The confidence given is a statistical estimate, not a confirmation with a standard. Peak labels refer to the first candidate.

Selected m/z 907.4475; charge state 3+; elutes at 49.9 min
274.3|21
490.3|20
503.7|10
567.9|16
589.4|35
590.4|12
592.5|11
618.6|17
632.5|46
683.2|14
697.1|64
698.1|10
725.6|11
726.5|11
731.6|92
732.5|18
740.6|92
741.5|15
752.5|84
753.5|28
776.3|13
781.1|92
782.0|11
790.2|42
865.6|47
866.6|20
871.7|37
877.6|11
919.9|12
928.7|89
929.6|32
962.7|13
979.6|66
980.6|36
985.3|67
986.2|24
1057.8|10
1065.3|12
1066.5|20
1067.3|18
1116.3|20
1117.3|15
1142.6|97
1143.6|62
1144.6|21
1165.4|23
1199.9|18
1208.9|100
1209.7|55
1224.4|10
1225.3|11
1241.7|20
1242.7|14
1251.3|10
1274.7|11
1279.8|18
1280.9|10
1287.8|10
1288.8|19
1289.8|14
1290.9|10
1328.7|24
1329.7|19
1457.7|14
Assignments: 274.3 y2+; 490.3 y4+; 503.7 b6++; 567.9 b7++; 589.4 y5+; 590.4 y5+ iso1; 592.5 b3+; 632.5 b8++; 697.1 b9++; 731.6 b10-H2O++; 740.6 b10++; 752.5 y6+; 753.5 y6+ iso1; 781.1 b11-H2O++; 790.2 b11++; 865.6 y7+; 866.6 y7+ iso1; 871.7 b12++; 877.6 b5+; 928.7 b13++; 962.7 y8-NH3+; 979.6 y8+; 980.6 y8+ iso1; 985.3 b14++; 1065.3 y17++; 1066.5 b15++; 1116.3 b16++; 1142.6 y9+; 1143.6 y9+ iso1; 1165.4 y19++; 1224.4 b18++; 1241.7 y10+; 1242.7 y10+ iso1; 1328.7 y11+; 1329.7 y11+ iso1; 1457.7 y12+
ID: [iTRAQ8plex]-SAEREEQEESVYNLYVSEVR
Match probability: 99%
Runners-up: none
Chemical formula: C109[13C]7H182N31[15N]O43
Calculated monoisotopic mass: 2719.3244 Da
Precursor mass error: -1.4 ppm
Cleavages seen: 15 of 19
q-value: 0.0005
Source protein: Dystonin (Dst, A0A8I5ZQD4)
Order taken from the database: A2-E3, R4-E5, S17-E18, V19-R20

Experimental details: The sample analysed here came from Rattus rattus. Recorded for this sample: material: INS-1E insulinoma cells; strain: INS-1E. The digestion used trypsin. Spectra were recorded on LTQ Orbitrap Velos using CID fragmentation. Fragment m/z values are accurate only to about 0.5.